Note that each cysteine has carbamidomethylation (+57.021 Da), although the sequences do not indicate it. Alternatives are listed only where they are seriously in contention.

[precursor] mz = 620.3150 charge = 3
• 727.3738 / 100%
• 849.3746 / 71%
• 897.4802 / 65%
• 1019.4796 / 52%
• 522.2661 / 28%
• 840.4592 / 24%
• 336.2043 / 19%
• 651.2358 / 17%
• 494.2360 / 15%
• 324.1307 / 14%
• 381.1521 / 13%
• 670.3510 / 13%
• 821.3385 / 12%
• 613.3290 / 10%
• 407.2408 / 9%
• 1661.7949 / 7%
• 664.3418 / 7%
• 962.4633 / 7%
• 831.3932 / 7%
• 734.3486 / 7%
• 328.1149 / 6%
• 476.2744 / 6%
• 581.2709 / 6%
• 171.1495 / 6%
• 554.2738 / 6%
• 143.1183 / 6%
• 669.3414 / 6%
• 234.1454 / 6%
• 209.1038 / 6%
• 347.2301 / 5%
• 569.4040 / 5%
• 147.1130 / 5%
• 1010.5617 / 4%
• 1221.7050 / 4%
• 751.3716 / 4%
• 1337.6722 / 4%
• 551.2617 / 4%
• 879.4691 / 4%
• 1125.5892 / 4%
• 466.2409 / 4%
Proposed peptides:
#1 VVHADPDDLGIGGHELSK - 99%
Theoretical neutral mass: 1857.9221 Da | Matched intensity: 84% | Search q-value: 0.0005 | Protein's organism: Trichoplusia ni | Measured neutral mass: 1857.923 Da
Annotation: [(147.11, "y1"), (171.15, "a2"), (209.10, "internal HA"), (234.15, "y2"), (324.13, "internal HAD"), (328.11, "internal DPD"), (336.20, "b3"), (347.23, "y3"), (381.15, "internal GGHE"), (407.24, "b4"), (476.27, "y4"), (522.27, "b5"), (554.27, "y16^3"), (613.33, "y5"), (669.34, "y13^2"), (670.35, "y6"), (727.37, "y7"), (734.35, "b7"), (840.46, "y8"), (849.37, "b8"), (879.47, "y9-H2O"), (897.48, "y9"), (962.46, "b9"), (1010.56, "y10"), (1019.48, "b10"), (1125.59, "y11"), (1337.67, "y13")]

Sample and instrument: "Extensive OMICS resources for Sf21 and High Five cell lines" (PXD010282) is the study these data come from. The study covers Spodoptera frugiperda and Trichoplusia ni. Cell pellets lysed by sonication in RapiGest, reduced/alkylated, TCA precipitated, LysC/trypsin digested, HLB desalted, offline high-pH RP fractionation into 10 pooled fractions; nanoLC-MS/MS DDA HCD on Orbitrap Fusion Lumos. Sample details: strain: High Five; material: cells; extract: tryptic peptides, high pH reversed-phase prefractionated; method: MaxQuant Andromeda peak list, HCD FTMS. Protein digestion was performed with trypsin. Multiply charged fragments may be listed at their singly charged m/z, since the data were charge-deconvoluted.